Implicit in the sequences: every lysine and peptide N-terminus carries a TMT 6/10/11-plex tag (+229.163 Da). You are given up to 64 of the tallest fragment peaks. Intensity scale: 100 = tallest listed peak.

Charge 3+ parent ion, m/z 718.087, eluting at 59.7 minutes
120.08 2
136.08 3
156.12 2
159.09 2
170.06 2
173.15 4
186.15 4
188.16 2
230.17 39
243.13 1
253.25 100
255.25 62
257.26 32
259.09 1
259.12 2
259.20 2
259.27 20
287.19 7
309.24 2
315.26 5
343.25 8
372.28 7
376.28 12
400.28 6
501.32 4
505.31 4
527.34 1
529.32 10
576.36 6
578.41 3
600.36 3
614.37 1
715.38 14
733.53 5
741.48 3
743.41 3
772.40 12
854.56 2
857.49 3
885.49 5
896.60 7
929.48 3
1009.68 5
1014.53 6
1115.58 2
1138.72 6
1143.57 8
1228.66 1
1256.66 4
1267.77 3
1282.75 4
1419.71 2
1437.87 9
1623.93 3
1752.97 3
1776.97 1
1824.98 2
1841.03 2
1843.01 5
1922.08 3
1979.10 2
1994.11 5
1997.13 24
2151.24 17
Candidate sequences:
- GIEADGIEELYKK: weak, 50%
- GIEADGLEELYKK: weak, 50%
The I/L forms fit the peaks equally well.
Measured neutral mass: 2151.239 Da
Interpreted peaks for the first candidate: 136.08 -> immonium Y; 230.17 -> cleaved tag; 259.20 -> a1; 287.19 -> b1; 372.28 -> a2; 376.28 -> y1; 400.28 -> b2; 501.32 -> a3; 529.32 -> b3; 600.36 -> b4; 715.38 -> b5; 733.53 -> y2; 772.40 -> b6; 857.49 -> a7; 885.49 -> b7; 896.60 -> y3; 1009.68 -> y4; 1014.53 -> b8; 1115.58 -> a9; 1138.72 -> y5; 1143.57 -> b9; 1228.66 -> a10; 1256.66 -> b10; 1267.77 -> y6; 1419.71 -> b11; 1437.87 -> y8; 1623.93 -> y10; 1752.97 -> y11; 1776.97 -> b12

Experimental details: Species: Lathyrus oleraceus subsp. oleraceus. Experimental condition: material: seed protein isolate. The sample was digested using trypsin. Spectra from Q Exactive.